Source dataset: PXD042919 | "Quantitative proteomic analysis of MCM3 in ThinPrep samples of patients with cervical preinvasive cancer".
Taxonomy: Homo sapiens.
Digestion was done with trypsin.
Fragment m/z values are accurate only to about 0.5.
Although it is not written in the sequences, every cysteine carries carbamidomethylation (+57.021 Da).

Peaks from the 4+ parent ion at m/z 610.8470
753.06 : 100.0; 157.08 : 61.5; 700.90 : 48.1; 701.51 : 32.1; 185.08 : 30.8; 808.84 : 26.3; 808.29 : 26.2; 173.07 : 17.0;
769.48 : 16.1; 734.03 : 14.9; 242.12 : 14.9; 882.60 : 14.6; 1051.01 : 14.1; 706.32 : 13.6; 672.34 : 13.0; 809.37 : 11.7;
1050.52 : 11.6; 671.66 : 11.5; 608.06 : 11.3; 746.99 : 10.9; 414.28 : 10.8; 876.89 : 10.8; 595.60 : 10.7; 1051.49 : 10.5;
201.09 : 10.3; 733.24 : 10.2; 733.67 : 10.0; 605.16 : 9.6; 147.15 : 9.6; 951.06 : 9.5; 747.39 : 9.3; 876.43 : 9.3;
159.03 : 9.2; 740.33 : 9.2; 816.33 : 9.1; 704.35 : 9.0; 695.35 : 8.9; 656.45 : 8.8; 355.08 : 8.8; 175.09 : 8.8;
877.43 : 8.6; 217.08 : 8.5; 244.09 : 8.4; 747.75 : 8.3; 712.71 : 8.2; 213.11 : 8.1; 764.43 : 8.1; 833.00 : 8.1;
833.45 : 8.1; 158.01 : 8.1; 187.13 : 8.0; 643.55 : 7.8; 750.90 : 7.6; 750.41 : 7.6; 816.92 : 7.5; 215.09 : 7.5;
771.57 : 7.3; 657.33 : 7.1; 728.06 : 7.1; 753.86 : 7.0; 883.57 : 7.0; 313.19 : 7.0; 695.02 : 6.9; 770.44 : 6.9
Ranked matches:
* ALGVSNFSHFQIEKLLNKPGLK | almost certain
Modified residues: none
Elemental formula: C113H182N30O30
Intensity explained: 46%
Bond coverage: 11 of 21
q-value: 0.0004
Source protein: Aldo-keto reductase family 1 member B10 (AKR1B10, O60218)
Protein positions: 156-177
Organism: Homo sapiens
Order not fixed by the main ion series: A1-L2, S5-F7, F10-K14, N17-K18, P19-L21
Peak labels: y(1)+ 147.15, a(2)+ 157.08, b(2)+ 185.08, b(3)+ 242.12, a(4)+ 313.19, y(4)+ 414.28, y(6)+ 656.45, b(7)-NH3+ 672.34, y(18)+++ 700.90, y(19)+++ 734.03, y(20)+++ 753.06, y(13)++ 764.43, y(7)+ 769.48, y(7)+ 13C 770.44, y(14)++ 833.00, y(15)++ 876.43, y(8)+ 882.60, y(8)+ 13C 883.57, y(18)++ 1050.52